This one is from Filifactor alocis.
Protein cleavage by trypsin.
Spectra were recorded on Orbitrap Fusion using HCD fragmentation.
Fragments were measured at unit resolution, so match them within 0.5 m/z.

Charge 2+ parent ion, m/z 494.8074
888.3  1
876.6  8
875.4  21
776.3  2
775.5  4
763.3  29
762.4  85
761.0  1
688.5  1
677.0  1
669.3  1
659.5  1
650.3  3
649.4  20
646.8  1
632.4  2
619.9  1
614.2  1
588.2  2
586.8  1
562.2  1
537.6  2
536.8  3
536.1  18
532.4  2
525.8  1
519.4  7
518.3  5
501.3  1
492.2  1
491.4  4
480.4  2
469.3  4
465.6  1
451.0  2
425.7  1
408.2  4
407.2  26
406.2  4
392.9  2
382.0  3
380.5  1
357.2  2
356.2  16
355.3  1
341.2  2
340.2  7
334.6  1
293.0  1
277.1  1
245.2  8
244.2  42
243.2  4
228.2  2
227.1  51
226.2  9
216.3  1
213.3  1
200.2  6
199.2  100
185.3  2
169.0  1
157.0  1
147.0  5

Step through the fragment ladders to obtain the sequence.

Neutral mass 987.600 Da (precursor m/z 494.8074, 2+).

y-ion ladder, read starting at the C-terminus, from H2O plus a proton (19.018):
y1 147.0: +128.0 = K/Q
y2 244.2: +97.2 = P
y3 407.2: +163.0 = Y
y4 536.1: +128.9 = E
y5 649.4: +113.3 = L/I
y6 762.4: +113.0 = L/I
y7 875.4: +113.0 = L/I
From the last y ion to the intact peptide (MH+): 113.2 = L/I

In the b series, reading runs from the N-terminus and begins at a proton (1.007):
b2 227.1: +226.1 = a gap that could be E + P, or L/I + L/I
b3 340.2: +113.1 = L/I

With a calculated mass of 987.600 Da, ILLIEYPK is the matched peptide. The ladders do not distinguish L from I or K from Q.

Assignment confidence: 99%
Assigned peaks: {"y(1)": 147.0, "y(2)": 244.2, "y(3)": 407.2, "y(4)": 536.1, "y(5)": 649.4, "y(6)": 762.4, "y(7)": 875.4, "b(2)": 227.1, "b(3)": 340.2, "y(2)-H2O": 226.2, "y(4)-H2O": 518.3, "a(2)": 199.2, "y(3) iso1": 408.2, "y(5) iso1": 650.3, "y(6) iso1": 763.3, "y(7) iso1": 876.6}